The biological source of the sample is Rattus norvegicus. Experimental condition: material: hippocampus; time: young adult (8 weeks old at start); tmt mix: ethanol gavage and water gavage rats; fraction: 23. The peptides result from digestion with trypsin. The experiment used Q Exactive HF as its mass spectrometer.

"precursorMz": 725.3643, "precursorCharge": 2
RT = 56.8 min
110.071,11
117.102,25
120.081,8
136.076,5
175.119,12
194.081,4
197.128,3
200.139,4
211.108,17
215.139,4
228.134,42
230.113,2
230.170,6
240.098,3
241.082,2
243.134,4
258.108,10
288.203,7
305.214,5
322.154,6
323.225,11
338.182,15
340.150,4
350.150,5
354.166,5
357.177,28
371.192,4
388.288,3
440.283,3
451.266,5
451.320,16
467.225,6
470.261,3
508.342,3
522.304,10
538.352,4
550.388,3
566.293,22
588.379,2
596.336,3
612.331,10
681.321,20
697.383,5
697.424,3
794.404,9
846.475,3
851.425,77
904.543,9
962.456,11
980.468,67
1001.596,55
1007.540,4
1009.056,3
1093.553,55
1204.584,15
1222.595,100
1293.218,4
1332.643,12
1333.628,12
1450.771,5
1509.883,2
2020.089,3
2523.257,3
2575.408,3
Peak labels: 175.119 [y1] | 338.182 [y2] | 467.225 [y3] | 566.293 [y4] | 681.321 [y5] | 794.404 [y6] | 851.425 [y7] | 980.468 [y8] | 1093.553 [y9] | 1222.595 [y10] | 228.134 [b2] | 357.177 [b3] | 470.261 [b4] | 962.456 [y8-H2O] | 1204.584 [y10-H2O] | 1332.643 [y11-H2O] | 1333.628 [y11-NH3] | 211.108 [b2-NH3] | 340.150 [b3-NH3] | 200.139 [a2] | 215.139 [internal EL-CO] | 230.113 [internal QE-CO] | 240.098 [internal QE-H2O] | 243.134 [internal EL] | 258.108 [internal QE] | 371.192 [internal QEL] | 136.076 [immonium Y]
Top candidate: VQELEGLDVEYR, probability 99%
Modifications: none
Molecular formula: C63H100N16O23
Error: -0.5 ppm
Matched intensity: 68%
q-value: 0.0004
Measured neutral mass: 1448.714 Da
Order taken from the database: V1-Q2